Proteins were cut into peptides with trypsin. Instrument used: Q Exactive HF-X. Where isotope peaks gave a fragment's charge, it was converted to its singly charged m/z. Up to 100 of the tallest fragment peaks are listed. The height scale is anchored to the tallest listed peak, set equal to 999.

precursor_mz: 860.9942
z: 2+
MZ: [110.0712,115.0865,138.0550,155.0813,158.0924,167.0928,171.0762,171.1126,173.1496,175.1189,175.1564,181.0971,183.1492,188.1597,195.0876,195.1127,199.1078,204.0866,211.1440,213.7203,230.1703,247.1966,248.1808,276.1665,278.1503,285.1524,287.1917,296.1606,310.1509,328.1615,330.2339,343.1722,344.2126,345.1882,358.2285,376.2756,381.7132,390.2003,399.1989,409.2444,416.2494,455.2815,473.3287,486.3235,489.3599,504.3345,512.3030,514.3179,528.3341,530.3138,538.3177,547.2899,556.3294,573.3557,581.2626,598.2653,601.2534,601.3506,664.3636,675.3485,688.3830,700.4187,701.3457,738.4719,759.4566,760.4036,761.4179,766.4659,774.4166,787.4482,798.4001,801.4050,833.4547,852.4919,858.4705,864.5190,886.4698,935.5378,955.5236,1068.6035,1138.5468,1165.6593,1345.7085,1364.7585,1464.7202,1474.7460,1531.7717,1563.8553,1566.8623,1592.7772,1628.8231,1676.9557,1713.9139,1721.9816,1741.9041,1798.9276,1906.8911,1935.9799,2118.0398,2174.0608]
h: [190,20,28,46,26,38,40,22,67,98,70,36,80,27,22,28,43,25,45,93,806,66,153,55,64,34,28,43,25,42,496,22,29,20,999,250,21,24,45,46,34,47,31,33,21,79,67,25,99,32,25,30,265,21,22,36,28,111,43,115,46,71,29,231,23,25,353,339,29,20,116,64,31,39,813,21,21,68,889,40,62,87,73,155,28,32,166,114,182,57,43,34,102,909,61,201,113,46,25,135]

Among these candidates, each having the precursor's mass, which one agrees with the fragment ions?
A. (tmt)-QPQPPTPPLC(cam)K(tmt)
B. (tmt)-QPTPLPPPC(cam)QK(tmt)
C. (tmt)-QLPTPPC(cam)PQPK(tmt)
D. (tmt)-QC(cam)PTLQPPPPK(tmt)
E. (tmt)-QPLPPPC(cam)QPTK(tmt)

Answer: B
Ion types: b and y; matched: 4 for A, 13 for B, 7 for C, 4 for D and 4 for E.

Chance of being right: 99%
Interpreted peaks: [(376.2756, "y(1)"), (504.3345, "y(2)"), (664.3636, "y(3)"), (761.4179, "y(4)"), (858.4705, "y(5)"), (955.5236, "y(6)"), (1068.6035, "y(7)"), (1165.6593, "y(8)"), (358.2285, "b(1)"), (455.2815, "b(2)"), (556.3294, "b(3)"), (766.4659, "b(5)"), (1345.7085, "b(10)"), (486.3235, "y(2)-18"), (538.3177, "b(3)-18"), (330.2339, "a(1)"), (528.3341, "a(3)"), (738.4719, "a(5)"), (171.1126, "int PT-28"), (181.0971, "int PT-18"), (183.1492, "int PL-28"), (195.1127, "int PP"), (199.1078, "int PT"), (211.1440, "int PL"), (278.1503, "int PTP-18"), (296.1606, "int PTP"), (409.2444, "int PTPL"), (230.1703, "intact tag")]